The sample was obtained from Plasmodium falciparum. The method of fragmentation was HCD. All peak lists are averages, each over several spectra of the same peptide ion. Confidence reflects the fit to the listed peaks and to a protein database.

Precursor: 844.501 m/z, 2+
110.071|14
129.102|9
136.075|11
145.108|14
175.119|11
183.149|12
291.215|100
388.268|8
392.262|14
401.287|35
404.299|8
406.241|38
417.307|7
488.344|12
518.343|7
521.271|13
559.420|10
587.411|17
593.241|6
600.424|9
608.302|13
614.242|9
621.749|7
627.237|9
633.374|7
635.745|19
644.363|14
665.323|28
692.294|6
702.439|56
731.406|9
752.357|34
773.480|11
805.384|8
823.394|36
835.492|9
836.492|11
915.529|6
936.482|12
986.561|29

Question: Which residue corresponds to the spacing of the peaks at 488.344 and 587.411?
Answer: A difference of 99.067 is observed; it matches valine (V), residue mass 99.068.

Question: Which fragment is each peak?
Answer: 145.11 (intact tag), 175.12 (y1), 401.29 (y3), 417.31 (b1), 488.34 (b2), 559.42 (a3), 587.41 (b3), 644.36 (b10²⁺), 702.44 (b4), 731.41 (y6), 773.48 (b5), 835.49 (precursor-H2O²⁺), 915.53 (y8), 986.56 (y9)

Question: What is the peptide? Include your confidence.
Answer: [iTRAQ4plex]-K[iTRAQ4plex]AVDAAITNDLLR, probability 0.99

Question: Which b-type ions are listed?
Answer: b1, b2, b3, b4, b5 and b10.

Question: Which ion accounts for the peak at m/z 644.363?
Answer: The peak at m/z 644.363 belongs to b10²⁺, i.e. the first 10 residues (KAVDAAITND), charge 2+.

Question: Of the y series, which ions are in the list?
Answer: y1, y3, y6, y8 and y9.